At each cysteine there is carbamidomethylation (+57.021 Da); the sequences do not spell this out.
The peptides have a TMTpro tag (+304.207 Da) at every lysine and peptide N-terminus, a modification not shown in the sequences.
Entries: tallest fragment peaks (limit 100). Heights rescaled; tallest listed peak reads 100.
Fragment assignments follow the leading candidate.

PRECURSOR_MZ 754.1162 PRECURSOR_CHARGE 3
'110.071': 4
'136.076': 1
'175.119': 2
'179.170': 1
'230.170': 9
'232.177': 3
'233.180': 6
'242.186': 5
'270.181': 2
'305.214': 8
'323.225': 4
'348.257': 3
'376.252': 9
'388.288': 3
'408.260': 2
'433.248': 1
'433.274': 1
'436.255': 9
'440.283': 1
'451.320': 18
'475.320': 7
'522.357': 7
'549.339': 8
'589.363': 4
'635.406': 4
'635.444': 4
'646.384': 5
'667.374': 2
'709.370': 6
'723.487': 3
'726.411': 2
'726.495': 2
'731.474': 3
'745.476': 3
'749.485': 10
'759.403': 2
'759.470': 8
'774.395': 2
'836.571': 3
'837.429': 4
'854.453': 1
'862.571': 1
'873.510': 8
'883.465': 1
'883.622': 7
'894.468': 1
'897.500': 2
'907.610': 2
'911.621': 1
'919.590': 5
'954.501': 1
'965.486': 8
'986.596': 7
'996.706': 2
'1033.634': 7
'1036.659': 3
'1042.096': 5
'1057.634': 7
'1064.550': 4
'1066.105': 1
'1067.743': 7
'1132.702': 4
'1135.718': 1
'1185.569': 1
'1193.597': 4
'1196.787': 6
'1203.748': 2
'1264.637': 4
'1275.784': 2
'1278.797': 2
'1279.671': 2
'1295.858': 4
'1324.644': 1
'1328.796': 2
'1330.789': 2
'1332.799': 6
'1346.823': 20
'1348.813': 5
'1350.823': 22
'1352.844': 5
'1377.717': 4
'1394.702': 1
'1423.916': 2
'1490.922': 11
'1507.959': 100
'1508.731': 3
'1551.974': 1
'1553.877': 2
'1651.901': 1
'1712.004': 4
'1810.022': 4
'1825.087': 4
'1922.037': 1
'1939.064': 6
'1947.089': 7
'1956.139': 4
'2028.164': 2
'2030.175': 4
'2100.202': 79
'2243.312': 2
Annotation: y1 +K (451.320) | y2 +K (883.622) | y3 +I (996.706) | y4 +A (1067.743) | y5 +E (1196.787) | y6 +V (1295.858) | y7 +Q (1423.916) | y8 +Q (1551.974) | y9 +C (1712.004) | y10 +I (1825.087) | b1 +M (436.255) | b2 +I (549.339) | b3 +C (709.370) | b4 +Q (837.429) | b5 +Q (965.486) | b6 +V (1064.550) | b7 +E (1193.597) | b8 +A (1264.637) | b9 +I (1377.717) | b10 +K (1810.022) | a1 (408.260) | tag ion (305.214)
Sequence: MICQQVEAIKK
Assignment confidence: confident
Could also be: nothing close
Modifications: only the fixed ones | Chemical formula: C81[13C]21H177N19[15N]6O26S2 | Calculated monoisotopic mass: 2259.3265 Da | Error: +0.1 ppm | Bonds covered: 10 of 10 | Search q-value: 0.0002 | Measured neutral mass: 2259.327 Da

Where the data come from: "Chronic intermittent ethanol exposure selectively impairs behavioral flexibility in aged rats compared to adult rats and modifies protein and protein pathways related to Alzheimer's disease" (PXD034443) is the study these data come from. Sampled organism(s): Rattus norvegicus. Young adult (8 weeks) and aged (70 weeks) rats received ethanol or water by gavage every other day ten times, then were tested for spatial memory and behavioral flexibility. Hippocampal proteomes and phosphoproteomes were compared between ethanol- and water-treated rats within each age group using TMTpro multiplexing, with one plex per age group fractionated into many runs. Sample details: material: hippocampus; time: aged (70 weeks old at start); tmt mix: ethanol gavage and water gavage rats; fraction: 14. The enzyme used for digestion was trypsin. Which instrument? Q Exactive HF.